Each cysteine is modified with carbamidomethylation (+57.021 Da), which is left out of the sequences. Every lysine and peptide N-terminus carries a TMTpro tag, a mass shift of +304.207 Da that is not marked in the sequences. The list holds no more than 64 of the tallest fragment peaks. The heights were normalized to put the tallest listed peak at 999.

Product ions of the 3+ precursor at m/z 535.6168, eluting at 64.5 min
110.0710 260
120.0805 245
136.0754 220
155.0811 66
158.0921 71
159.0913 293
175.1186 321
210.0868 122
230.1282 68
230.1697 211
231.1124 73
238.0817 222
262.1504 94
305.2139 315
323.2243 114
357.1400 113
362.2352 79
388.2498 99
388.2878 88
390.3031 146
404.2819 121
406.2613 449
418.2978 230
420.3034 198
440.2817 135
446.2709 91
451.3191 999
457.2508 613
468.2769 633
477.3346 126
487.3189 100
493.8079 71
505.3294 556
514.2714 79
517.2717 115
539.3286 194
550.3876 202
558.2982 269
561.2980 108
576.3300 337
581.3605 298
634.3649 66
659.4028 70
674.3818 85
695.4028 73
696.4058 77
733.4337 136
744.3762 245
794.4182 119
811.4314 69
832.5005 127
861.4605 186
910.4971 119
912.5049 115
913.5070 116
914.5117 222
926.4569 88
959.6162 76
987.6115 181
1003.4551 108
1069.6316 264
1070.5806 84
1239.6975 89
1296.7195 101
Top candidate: TVPGSDWTPNAR, 99%
Intensity explained: 32%
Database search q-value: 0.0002
Stretches of unproven order: S5-D6, P9-A11
Marked peaks: 158.09 = y1-NH3, 159.09 = immonium W, 175.12 = y1, 305.21 = whole tag, 357.14 = internal-PGSD, 406.26 = b1, 457.25 = y4, 477.33 = a2, 487.32 = b2-H2O, 505.33 = b2, 558.30 = y5, 659.40 = b4, 744.38 = y6, 861.46 = b6, 1003.46 = y9

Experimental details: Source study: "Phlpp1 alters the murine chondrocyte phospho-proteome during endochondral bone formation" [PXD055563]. The sample under study is from Mus musculus. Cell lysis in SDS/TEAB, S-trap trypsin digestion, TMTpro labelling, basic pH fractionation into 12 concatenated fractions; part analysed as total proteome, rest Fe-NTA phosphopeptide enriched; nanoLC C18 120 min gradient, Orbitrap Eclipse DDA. Enzyme: trypsin.